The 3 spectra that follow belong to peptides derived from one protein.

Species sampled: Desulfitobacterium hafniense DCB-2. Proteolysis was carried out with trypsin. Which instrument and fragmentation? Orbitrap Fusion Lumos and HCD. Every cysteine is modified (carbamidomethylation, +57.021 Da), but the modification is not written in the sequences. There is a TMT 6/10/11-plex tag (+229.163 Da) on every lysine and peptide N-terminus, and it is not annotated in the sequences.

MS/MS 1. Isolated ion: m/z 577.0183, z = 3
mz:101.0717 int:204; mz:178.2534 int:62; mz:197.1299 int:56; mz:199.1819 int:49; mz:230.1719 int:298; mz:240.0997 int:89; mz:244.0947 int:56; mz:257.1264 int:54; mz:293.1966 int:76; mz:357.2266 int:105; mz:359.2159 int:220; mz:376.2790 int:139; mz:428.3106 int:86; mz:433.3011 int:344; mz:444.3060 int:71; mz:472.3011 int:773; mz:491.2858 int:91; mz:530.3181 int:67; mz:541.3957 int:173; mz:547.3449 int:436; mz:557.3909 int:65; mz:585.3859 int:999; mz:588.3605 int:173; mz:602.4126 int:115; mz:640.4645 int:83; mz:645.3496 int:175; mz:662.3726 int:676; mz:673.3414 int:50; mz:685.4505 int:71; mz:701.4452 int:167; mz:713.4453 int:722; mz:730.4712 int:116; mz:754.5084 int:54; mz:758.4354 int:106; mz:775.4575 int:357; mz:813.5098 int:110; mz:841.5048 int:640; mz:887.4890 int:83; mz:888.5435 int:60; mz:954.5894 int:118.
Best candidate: ELLQQLLDNGK [99%]
Fragment ions: 376.2790 (y1), 433.3011 (y2), 547.3449 (y3), 662.3726 (y4), 775.4575 (y5), 888.5435 (y6), 359.2159 (b1), 472.3011 (b2), 585.3859 (b3), 713.4453 (b4), 841.5048 (b5), 954.5894 (b6), 530.3181 (y3-NH3), 645.3496 (y4-NH3), 758.4354 (y5-NH3), 444.3060 (a2), 557.3909 (a3), 685.4505 (a4), 813.5098 (a5), 257.1264 (int(QQ)), 101.0717 (imm(Q)), 230.1719 (cleaved tag)

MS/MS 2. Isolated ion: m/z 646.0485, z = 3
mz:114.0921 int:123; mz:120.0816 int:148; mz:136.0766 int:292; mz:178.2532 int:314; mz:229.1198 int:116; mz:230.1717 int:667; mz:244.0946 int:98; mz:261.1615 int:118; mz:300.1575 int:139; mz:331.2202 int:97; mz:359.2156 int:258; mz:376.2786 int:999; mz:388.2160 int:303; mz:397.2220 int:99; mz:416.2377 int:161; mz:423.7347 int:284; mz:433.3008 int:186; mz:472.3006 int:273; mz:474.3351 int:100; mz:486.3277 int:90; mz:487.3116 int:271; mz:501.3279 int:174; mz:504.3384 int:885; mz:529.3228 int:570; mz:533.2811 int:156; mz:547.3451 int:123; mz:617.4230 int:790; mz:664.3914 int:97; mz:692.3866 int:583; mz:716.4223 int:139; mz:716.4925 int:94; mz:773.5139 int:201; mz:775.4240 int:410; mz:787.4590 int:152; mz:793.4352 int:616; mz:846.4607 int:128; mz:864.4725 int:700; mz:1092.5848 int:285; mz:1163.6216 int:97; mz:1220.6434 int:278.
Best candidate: EGLYTALDAGVLQK [99%]
Fragment ions: 376.2786 (y1), 504.3384 (y2), 617.4230 (y3), 716.4925 (y4), 773.5139 (y5), 359.2156 (b1), 416.2377 (b2), 529.3228 (b3), 692.3866 (b4), 793.4352 (b5), 864.4725 (b6), 1092.5848 (b8), 1163.6216 (b9), 1220.6434 (b10), 486.3277 (y2-H2O), 487.3116 (y2-NH3), 775.4240 (b5-H2O), 846.4607 (b6-H2O), 331.2202 (a1), 501.3279 (a3), 664.3914 (a4), 229.1198 (int(LD)), 244.0946 (int(DAG)), 300.1575 (int(ALD)), 136.0766 (imm(Y)), 230.1717 (cleaved tag)

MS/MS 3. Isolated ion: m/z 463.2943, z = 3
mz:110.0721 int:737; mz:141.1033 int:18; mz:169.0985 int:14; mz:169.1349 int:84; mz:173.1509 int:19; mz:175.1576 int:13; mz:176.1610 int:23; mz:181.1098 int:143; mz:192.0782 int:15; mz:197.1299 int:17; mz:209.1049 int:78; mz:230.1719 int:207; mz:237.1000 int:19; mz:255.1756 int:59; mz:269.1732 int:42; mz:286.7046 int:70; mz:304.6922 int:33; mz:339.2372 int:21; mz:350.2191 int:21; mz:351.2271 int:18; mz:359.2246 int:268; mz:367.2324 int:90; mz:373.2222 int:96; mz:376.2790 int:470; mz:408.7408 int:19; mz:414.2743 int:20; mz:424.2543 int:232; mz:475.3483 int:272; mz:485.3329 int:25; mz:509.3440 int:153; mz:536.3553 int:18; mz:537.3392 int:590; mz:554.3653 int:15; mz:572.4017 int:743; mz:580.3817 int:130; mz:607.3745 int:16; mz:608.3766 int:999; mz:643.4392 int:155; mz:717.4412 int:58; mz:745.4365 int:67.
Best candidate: HGLAHAPVK [99%]
Fragment ions: 376.2790 (y1), 475.3483 (y2), 572.4017 (y3), 286.7046 (y3++), 643.4392 (y4), 367.2324 (b1), 424.2543 (b2), 537.3392 (b3), 269.1732 (b3++), 608.3766 (b4), 304.6922 (b4++), 745.4365 (b5), 373.2222 (b5++), 408.7408 (b6++), 339.2372 (a1), 509.3440 (a3), 580.3817 (a4), 717.4412 (a5), 141.1033 (int(AP-CO)), 169.0985 (int(AP)), 169.1349 (int(PV-CO)), 181.1098 (int(AH-CO)), 197.1299 (int(PV)), 209.1049 (int(AH)), 110.0721 (imm(H)), 230.1719 (cleaved tag)

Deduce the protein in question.
Polynucleotide adenylyltransferase region (Dhaf_3428, B8FPL4).

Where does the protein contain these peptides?
ELLQQLLDNGK (189-199), HGLAHAPVK (362-370), EGLYTALDAGVLQK (636-649).

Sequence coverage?
4% of the protein: 34 of 873 residues.